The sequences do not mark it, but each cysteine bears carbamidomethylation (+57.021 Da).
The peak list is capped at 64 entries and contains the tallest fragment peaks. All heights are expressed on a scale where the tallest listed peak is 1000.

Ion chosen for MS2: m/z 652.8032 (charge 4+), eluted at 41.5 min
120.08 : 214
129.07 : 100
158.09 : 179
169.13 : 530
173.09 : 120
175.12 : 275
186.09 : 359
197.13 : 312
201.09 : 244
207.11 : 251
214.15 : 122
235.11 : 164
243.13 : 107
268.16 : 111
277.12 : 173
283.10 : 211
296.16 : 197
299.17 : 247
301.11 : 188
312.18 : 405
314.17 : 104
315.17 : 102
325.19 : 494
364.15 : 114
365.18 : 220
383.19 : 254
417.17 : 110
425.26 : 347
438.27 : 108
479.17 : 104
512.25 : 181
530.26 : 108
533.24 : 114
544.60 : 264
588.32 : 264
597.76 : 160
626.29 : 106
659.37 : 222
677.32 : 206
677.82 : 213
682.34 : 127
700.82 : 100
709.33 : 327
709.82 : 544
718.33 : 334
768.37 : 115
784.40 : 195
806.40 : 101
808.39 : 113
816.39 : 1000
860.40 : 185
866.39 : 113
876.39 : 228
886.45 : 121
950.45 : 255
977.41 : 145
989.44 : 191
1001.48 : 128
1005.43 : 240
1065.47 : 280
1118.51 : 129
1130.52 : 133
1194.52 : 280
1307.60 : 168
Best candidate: EALSFEDGQPVQLEDGSM[+15.9949]AYIHR - 99%
Modifications: oxidation on M18 | Chemical formula: C112H170N30O40S | Cleavages seen: 14 of 22 | Protein's organism: Homo sapiens | Order taken from the database: E1-A2, S4-Q9, G16-S17, M18-A19
Assignments: y14++ at 816.39, y12-NH3++ at 709.82, int. PV-CO at 169.13, int. QPV at 325.19, y2 at 312.18, int. GQ at 186.09, y3 at 425.26, y12++ at 718.33, y12-H2O++ at 709.33, int. PV at 197.13, y9 at 1065.47, y10 at 1194.52, y1 at 175.12, y4 at 588.32, y14+++ at 544.60, y8 at 950.45, b4-H2O at 383.19, int. SF-CO at 207.11, b2 at 201.09, imm. F at 120.08, b3-H2O at 296.16, y14-CH4SO++ at 784.40, int. DGQ at 301.11, y13+++ at 512.25, y1-NH3 at 158.09, int. FE at 277.12, y11 at 1307.60, int. SF at 235.11, y10++ at 597.76, b9 at 977.41, y10-CH4SO at 1130.52, y9-CH4SO at 1001.48, int. PVQLED at 682.34, y8-CH4SO at 886.45, a2 at 173.09, y9++ at 533.24, int. SFE at 364.15, int. PVQL at 438.27, b5-H2O at 530.26, int. LE at 243.13, b3 at 314.17, int. SFED at 479.17, y6 at 806.40

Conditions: This one is from Homo sapiens. Peptides were produced with trypsin as the protease. Frag. method: HCD.